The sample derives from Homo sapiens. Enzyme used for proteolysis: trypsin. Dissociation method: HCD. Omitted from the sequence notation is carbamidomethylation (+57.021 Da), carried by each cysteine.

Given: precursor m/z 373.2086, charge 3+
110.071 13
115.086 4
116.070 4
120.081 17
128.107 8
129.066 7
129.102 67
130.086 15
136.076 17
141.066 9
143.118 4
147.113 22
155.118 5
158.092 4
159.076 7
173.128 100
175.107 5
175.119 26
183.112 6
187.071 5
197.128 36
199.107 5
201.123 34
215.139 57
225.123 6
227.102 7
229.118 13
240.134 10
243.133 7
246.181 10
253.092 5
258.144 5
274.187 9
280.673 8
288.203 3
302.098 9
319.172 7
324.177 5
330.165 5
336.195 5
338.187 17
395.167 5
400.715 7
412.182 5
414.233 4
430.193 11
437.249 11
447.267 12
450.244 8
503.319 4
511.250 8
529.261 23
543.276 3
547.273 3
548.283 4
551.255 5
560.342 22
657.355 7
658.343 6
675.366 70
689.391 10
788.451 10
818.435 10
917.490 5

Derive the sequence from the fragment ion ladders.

Precursor record: m/z 373.2086 | charge 3+ | neutral mass 1116.604 Da.

y ions: C-terminus first, starting mass water plus a proton (19.018):
y1 147.113: +128.095 = K
y2 246.181: +99.068 = V
y4 503.319: +257.138 = a gap that could be E + K, or R + T
y5 560.342: +57.023 = G
y6 675.366: +115.024 = a mass that would fit D
y7 788.451: +113.085 = L/I
y8 917.490: +129.039 = E
From the last y ion to the whole peptide (MH+): 200.12 = a gap that could be L/I + S, or T + V

b ions read from the N-terminal end; the starting point is a proton (1.007):
b2 201.123: +200.116 = a gap that could be L/I + S, or T + V
b3 330.165: +129.042 = E

The steps fix [200.116 Da]EL[115.024 Da]G[257.138 Da]VK, where a mass stands for residues that they leave open. Leu and Ile weigh the same, so both are written L.

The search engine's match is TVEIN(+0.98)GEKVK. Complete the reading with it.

- TV: calculated 200.116, observed 200.116
- N(+0.98): calculated 115.027, observed 115.024
- EK: calculated 257.138, observed 257.138
The whole peptide comes to 1116.603 Da, against 1116.604 measured.

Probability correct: 0.99
Interpreted peaks: 129.102: y1-H2O, 130.086: y1-NH3, 147.113: y1, 159.076: internal GE-CO, 173.128: a2, 183.112: b2-H2O, 187.071: internal GE, 201.123: b2, 215.139: internal EI-CO, 225.123: internal EI-H2O, 229.118: internal VE, 240.134: internal EK-H2O, 243.133: internal EI, 246.181: y2, 258.144: internal EK, 280.673: y5²⁺, 302.098: internal N(+0.98)GE, 330.165: b3, 338.187: y6²⁺, 414.233: internal GEKV, 430.193: internal N(+0.98)GEK, 450.244: y8-H2O²⁺, 503.319: y4, 560.342: y5, 657.355: y6-H2O, 658.343: y6-NH3, 675.366: y6, 788.451: y7, 917.490: y8